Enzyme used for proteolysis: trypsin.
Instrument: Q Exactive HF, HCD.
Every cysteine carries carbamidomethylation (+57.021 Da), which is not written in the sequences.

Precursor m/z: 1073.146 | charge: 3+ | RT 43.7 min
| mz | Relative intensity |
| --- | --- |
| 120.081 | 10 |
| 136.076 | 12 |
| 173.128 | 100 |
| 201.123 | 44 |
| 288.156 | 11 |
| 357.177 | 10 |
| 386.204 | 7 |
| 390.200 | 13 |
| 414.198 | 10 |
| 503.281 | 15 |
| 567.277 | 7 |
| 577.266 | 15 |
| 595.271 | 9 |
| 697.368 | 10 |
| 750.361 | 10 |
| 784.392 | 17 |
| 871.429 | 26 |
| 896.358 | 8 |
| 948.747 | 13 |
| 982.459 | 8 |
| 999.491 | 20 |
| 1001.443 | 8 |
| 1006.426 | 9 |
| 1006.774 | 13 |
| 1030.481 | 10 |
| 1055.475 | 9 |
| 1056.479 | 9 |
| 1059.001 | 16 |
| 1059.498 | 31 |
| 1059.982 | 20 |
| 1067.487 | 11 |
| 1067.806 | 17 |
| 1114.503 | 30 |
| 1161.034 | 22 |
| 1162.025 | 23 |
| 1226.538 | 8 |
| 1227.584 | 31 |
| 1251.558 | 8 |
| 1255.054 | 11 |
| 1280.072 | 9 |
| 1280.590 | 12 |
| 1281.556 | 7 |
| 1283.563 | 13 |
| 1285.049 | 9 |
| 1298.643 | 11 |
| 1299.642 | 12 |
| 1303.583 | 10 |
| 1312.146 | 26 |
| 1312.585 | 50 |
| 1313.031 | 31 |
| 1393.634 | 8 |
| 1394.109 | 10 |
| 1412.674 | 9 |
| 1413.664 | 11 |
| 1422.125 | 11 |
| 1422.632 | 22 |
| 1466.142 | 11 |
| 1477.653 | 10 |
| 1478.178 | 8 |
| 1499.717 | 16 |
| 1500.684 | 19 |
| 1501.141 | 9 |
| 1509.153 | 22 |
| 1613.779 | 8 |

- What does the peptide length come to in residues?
  It contains 33 residues.

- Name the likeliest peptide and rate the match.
  TVSSGYGGGMGM[Oxidation]GGGGFELSNALDQSSGHLNEK
Estimated probability: 0.85
Lower-ranked matches: TVSSGYGGGM[Oxidation]GMGGGGFELSNALDQSSGHLNEK, probability 0.15

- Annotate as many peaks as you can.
  120.081 is F immonium, 136.076 is Y immonium, 173.128 is a_2, 201.123 is b_2, 288.156 is b_3, 357.177 is b_4-H2O, 386.204 is internal-LSNA, 390.200 is y_3, 414.198 is b_5-H2O, 503.281 is y_4, 567.277 is a_6, 577.266 is b_6-H2O, 595.271 is b_6, 697.368 is y_6, 750.361 is y_14++, 784.392 is y_7, 871.429 is y_8, 982.459 is y_9-NH3, 999.491 is y_9, 1030.481 is y_20++, 1059.001 is y_21++, 1059.498 is y_21++ isotope, 1067.487 is p-NH3+++, 1114.503 is y_10, 1161.034 is y_23++, 1226.538 is y_24++, 1227.584 is y_11, 1255.054 is y_25++, 1283.563 is y_26++, 1298.643 is y_12, 1299.642 is y_12 isotope, 1303.583 is y_27-NH3++, 1393.634 is y_28++, 1412.674 is y_13, 1422.125 is y_29++, 1422.632 is y_29++ isotope, 1499.717 is y_14, 1509.153 is y_31++

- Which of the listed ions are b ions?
  b2, b3 and b6.

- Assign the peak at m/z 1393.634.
  m/z 1393.634: y_28++, the last 28 residues (YGGGMGMGGGGFELSNALDQSSGHLNEK), charge 2+.